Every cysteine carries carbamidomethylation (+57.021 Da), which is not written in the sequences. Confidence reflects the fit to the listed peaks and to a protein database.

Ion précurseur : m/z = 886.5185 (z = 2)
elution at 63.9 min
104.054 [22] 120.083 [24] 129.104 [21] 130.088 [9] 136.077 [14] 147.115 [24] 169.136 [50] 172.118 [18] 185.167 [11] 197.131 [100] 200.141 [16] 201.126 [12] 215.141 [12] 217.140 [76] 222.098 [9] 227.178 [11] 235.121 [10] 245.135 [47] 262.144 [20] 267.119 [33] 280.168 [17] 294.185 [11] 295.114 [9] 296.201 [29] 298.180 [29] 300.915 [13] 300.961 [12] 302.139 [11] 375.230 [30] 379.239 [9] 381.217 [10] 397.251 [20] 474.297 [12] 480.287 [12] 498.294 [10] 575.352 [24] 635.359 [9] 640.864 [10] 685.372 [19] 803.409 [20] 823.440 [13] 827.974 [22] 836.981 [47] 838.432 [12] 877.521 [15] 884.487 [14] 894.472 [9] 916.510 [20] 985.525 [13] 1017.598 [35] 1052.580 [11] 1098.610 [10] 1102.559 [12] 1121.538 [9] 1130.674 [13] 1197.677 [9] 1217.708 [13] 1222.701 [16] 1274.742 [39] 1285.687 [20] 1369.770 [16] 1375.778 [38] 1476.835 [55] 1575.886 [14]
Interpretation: VPVTTGSLTELVTVLDK
Confidence: moderate, 75%
Other candidates: anything else - very weak, 25%
Labelled peaks: 147.115 [y1]; 262.144 [y2]; 375.230 [y3]; 474.297 [y4]; 575.352 [y5]; 1017.598 [y9]; 1130.674 [y10]; 1217.708 [y11]; 1274.742 [y12]; 1375.778 [y13]; 1476.835 [y14]; 1575.886 [y15]; 836.981 [y16++]; 197.131 [b2]; 296.201 [b3]; 397.251 [b4]; 498.294 [b5]; 985.525 [b10]; 1098.610 [b11]; 1197.677 [b12]; 129.104 [y1-H2O]; 130.088 [y1-NH3]; 827.974 [y16-H2O++]; 379.239 [b4-H2O]; 480.287 [b5-H2O]; 169.136 [a2]; 877.521 [p-H2O++]; 201.126 [int(VT)]; 215.141 [int(LT)]; 280.168 [int(PVT-H2O)]; 298.180 [int(PVT)]

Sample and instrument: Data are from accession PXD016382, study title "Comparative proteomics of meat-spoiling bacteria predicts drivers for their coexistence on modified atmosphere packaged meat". Proteins were digested with trypsin. Acquisition: HCD on Q Exactive HF-X.